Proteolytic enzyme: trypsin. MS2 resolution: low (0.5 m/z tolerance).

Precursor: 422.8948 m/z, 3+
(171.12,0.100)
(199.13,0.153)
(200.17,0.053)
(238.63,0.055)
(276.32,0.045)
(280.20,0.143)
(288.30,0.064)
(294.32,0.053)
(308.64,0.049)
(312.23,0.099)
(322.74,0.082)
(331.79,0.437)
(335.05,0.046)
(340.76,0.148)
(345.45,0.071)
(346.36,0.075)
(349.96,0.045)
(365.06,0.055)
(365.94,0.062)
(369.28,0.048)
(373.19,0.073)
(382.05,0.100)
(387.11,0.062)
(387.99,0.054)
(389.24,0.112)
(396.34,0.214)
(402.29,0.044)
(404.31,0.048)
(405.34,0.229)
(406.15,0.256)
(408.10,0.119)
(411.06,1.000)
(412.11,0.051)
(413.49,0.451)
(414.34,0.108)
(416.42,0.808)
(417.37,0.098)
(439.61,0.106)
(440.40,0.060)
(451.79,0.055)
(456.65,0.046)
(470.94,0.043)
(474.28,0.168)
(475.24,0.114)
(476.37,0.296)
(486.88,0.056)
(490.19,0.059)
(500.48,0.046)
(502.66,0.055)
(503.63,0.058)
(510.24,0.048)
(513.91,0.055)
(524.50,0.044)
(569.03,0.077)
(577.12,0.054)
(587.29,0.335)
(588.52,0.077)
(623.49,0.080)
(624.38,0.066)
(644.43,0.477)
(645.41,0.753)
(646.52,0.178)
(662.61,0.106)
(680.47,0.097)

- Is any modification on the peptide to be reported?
  No.

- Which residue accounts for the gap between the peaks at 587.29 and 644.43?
  They sit 57.14 apart, and that matches glycine (G) (residue mass 57.02).

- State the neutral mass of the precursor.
  (m/z − 1.00728) × 3 = 1265.663 Da.

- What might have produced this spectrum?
  DKETIGFSTIR
ID confidence: 99%
Alternative assignments: none close

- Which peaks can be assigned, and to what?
  y2 288.30, y5^2 312.23, b6^2 322.74, y6-H2O^2 331.79, y6^2 340.76, b3 373.19, y3 389.24, b7^2 396.34, b4 474.28, y4 476.37, b5 587.29, y5 623.49, b6 644.43, y6 680.47

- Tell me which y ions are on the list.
  y2, y3, y4, y5 and y6.

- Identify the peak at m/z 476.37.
  The signal at m/z 476.37 corresponds to y4, namely the last 4 residues (STIR), charge 1+.

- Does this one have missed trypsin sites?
  Cleavage was missed after K2, for a total of 1.

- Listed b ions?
  b3, b4, b5, b6 and b7.